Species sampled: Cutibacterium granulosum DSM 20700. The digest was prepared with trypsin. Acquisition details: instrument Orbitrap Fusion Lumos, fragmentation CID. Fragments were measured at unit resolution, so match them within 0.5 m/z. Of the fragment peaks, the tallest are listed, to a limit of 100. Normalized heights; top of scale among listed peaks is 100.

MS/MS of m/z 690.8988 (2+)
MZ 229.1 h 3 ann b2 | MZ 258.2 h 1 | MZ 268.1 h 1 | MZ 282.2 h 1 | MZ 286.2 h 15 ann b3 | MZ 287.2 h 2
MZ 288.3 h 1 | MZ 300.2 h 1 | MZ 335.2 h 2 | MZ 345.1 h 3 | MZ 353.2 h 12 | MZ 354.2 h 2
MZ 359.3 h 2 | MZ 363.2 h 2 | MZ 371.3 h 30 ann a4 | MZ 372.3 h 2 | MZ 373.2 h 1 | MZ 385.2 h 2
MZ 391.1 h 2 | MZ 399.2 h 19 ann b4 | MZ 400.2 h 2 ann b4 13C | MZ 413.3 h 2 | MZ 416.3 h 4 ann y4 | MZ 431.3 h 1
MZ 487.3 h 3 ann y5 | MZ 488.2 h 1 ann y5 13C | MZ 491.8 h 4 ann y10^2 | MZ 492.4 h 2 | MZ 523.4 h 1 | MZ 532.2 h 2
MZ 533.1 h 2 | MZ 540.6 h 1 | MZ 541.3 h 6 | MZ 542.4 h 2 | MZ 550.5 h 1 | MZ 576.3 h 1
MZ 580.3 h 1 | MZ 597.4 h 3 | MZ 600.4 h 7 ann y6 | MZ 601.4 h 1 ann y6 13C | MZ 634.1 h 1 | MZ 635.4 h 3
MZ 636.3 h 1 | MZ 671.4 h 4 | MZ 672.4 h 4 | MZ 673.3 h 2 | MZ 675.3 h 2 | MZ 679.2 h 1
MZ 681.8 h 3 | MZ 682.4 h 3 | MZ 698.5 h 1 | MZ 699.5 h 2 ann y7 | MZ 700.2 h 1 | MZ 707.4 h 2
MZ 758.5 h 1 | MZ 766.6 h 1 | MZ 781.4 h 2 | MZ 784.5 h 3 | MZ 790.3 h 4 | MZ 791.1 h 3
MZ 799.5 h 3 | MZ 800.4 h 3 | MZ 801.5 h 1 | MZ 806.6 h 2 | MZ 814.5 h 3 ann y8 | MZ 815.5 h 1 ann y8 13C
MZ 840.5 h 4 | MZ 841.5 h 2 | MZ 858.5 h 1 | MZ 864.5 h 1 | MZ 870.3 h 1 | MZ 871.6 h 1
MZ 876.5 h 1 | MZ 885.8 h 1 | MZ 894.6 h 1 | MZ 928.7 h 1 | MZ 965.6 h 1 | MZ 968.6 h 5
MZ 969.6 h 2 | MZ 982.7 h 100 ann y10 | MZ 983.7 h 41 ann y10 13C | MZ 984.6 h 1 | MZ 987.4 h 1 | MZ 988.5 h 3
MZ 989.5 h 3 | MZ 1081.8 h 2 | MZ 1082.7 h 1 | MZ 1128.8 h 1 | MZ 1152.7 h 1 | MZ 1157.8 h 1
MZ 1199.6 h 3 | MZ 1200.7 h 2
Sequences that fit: {"LDGIPADVLAGALR": 0.99}
PTMs: none
Formula: C61H105N17O19
Calculated monoisotopic mass: 1379.7773 Da
Error: +4.2 ppm
Bonds covered: 8 of 13
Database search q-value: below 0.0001
Species: Cutibacterium granulosum
Observed mass: 1379.783 Da